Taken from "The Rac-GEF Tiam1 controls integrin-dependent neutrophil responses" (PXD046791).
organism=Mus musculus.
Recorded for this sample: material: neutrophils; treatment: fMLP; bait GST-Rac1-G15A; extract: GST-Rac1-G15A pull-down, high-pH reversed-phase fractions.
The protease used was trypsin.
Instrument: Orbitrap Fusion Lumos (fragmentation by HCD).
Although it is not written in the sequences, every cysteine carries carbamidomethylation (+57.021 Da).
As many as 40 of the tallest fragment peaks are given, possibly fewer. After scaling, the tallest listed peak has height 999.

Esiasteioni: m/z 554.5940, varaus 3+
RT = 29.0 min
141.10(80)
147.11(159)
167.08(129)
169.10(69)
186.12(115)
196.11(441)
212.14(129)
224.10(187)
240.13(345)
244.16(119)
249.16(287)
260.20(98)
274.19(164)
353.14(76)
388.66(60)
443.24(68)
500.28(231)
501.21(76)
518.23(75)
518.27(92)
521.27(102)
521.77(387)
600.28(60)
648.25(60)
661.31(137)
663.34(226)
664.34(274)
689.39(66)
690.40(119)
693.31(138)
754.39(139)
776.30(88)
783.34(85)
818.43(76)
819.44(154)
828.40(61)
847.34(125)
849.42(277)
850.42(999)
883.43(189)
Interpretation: YIADK[Acetyl]HNM[Oxidation]LGGCPK (very low)
Ions assigned:
147.11  y1
244.16  y2
249.16  a2
501.21  y5-NH3
518.23  y5
600.28  y10++
661.31  y12-CH4SO++
693.31  y12++
828.40  y8-CH4SO